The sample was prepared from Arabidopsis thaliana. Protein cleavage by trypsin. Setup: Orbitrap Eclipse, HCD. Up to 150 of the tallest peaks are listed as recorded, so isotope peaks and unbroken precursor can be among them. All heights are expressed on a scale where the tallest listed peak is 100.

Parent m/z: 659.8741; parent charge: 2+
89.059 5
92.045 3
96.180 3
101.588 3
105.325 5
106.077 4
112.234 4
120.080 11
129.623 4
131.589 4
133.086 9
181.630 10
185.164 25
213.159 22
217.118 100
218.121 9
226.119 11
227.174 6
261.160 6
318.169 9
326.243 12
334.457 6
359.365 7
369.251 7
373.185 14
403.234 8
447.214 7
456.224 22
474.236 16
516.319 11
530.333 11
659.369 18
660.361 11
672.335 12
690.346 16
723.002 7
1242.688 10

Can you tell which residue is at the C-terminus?
The residue is threonine (T).

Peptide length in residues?
Its length is 13 residues.

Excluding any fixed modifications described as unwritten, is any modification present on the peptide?
Nope.

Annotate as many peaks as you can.
y2 (217.12); y3 (318.17); y7 (690.35); b2 (213.16); b3 (326.24); b5 (530.33); y7-H2O (672.34); a2 (185.16); internal PGA (226.12); internal IL (227.17); internal LF (261.16); internal PGAF (373.19); internal PGAFT (474.24); imm. F (120.08); y2 13C (218.12)

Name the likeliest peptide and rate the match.
VILFGVPGAFTPT
ID confidence: 0.99
Alternatives: none

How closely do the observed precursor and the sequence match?
The theoretical m/z is 659.8739, which gives an error of +0.3 ppm.